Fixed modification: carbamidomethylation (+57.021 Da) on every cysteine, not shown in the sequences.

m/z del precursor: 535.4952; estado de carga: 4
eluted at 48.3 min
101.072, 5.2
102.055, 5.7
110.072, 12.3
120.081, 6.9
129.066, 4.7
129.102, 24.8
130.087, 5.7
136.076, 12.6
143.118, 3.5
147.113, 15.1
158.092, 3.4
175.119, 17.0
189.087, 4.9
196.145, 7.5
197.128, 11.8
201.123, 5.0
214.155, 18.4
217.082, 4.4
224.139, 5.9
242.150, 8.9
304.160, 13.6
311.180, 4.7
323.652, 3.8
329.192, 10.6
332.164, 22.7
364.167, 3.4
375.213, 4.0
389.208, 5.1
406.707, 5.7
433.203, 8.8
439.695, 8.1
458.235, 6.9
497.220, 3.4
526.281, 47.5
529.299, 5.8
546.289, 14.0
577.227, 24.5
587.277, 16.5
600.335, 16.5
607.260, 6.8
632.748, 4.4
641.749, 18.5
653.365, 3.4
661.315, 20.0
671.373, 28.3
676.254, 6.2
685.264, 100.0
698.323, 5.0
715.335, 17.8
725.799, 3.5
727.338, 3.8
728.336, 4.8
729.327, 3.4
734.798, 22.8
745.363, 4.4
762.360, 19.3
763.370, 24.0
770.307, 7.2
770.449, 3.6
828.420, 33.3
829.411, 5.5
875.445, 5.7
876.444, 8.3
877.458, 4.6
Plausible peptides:
* KGTIEAAVSECDRDSGQCR, 99%
Elemental formula: C82H139N29O34S2
Theoretical neutral mass: 2137.9481 Da
Error: +1.7 ppm
Share of listed intensity explained: 38%
Bonds covered: 9 of 18
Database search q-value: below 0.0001
Residues the ladder does not order: K1-E5, C11-D12, R13-D14, S15-C18
Peak identities:
101.072, 5.2 = immonium Q
102.055, 5.7 = immonium E
110.072, 12.3 = ?
120.081, 6.9 = ?
129.066, 4.7 = ?
129.102, 24.8 = ?
130.087, 5.7 = ?
136.076, 12.6 = ?
143.118, 3.5 = ?
147.113, 15.1 = ?
158.092, 3.4 = y1-NH3+
175.119, 17.0 = y1+
189.087, 4.9 = ?
196.145, 7.5 = ?
197.128, 11.8 = ?
201.123, 5.0 = ?
214.155, 18.4 = ?
217.082, 4.4 = ?
224.139, 5.9 = ?
242.150, 8.9 = AAV internal
304.160, 13.6 = ?
311.180, 4.7 = ?
323.652, 3.8 = ?
329.192, 10.6 = ?
332.164, 22.7 = ?
364.167, 3.4 = ?
375.213, 4.0 = ?
389.208, 5.1 = ?
406.707, 5.7 = ?
433.203, 8.8 = ?
439.695, 8.1 = y7++
458.235, 6.9 = ?
497.220, 3.4 = ?
526.281, 47.5 = ?
529.299, 5.8 = b5+
546.289, 14.0 = ?
577.227, 24.5 = y9++
587.277, 16.5 = ?
600.335, 16.5 = b6+
607.260, 6.8 = y5+
632.748, 4.4 = y10-H2O++
641.749, 18.5 = y10++
653.365, 3.4 = b7-H2O+
661.315, 20.0 = ?
671.373, 28.3 = b7+
676.254, 6.2 = y11-H2O++
685.264, 100.0 = y11++
698.323, 5.0 = ?
715.335, 17.8 = ?
725.799, 3.5 = y12-H2O++
727.338, 3.8 = ?
728.336, 4.8 = ?
729.327, 3.4 = ?
734.798, 22.8 = y12++
745.363, 4.4 = ?
762.360, 19.3 = ?
763.370, 24.0 = ?
770.307, 7.2 = ?
770.449, 3.6 = b8+
828.420, 33.3 = ?
829.411, 5.5 = ?
875.445, 5.7 = ?
876.444, 8.3 = ?
877.458, 4.6 = ?
Looks chimeric with: NKHEAM[Oxidation]ITDLEER, charge 3, m/z 534.59; its peaks: 304.160 is y2+; 433.203 is y3+; 546.289 is y4+; 661.315 is y5+; 762.360 is y6+; 875.445 is y7+

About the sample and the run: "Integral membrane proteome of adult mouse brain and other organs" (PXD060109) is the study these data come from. The specimen is from Mus musculus. Recorded for this sample: genotype: wild type; material: lung; extract: integral membrane fraction (carbonate-extracted); time: adult. Peptides were generated by digestion with trypsin.